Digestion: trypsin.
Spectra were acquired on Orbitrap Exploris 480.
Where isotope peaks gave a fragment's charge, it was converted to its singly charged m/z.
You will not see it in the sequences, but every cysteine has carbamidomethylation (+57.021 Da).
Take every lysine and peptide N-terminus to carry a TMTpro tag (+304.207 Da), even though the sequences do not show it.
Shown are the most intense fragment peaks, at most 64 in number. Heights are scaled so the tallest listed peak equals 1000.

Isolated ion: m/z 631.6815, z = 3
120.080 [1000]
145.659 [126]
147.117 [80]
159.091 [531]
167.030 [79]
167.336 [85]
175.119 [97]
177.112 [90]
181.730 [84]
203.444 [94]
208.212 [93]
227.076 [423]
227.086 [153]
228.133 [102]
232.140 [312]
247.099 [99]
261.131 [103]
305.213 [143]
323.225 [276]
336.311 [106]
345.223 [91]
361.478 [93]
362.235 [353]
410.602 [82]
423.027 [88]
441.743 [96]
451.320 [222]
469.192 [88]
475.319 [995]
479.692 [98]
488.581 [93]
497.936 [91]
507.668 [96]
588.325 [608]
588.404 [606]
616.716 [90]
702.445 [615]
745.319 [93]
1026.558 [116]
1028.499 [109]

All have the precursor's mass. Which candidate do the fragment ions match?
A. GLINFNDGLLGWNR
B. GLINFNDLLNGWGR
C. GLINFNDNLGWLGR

Option C. Count of matched b and y ions: 5 for A, 6 for B and 8 for C.

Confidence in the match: firm, 99%
Interpreted peaks: 120.080 imm F; 159.091 imm W; 175.119 y1; 228.133 int IN; 232.140 y2; 305.213 whole tag; 345.223 y3; 362.235 b1; 475.319 b2; 588.325 y5; 588.404 b3; 702.445 b4